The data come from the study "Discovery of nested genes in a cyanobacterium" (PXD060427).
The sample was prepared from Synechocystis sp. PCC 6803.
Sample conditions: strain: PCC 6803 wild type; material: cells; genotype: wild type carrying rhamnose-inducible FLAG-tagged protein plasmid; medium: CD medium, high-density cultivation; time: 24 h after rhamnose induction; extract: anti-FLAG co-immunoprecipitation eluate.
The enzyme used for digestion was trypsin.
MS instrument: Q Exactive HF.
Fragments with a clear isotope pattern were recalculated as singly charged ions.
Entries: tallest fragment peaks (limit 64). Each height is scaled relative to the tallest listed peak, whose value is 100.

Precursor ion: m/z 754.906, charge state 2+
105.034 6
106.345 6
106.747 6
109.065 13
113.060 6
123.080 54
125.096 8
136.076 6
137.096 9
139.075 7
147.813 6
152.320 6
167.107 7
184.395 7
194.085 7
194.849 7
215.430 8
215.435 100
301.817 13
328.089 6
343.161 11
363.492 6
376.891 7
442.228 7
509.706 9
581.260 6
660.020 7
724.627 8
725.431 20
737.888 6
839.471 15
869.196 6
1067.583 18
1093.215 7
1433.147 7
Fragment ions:
343.161 → b4
442.228 → b5
725.431 → y6
839.471 → y7
1067.583 → y9
Suggested sequence: GDLGVEVNPEKVPR
Match confidence: 90%
Modified residues: none | Chemical formula: C65H109N19O22 | Calculated monoisotopic mass: 1507.7995 Da | Explained intensity: 16% | Bonds covered: 4 of 13 | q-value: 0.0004 | Organism: Synechocystis sp. | Residues the ladder does not order: G1-G4, E6-V7, P9-R14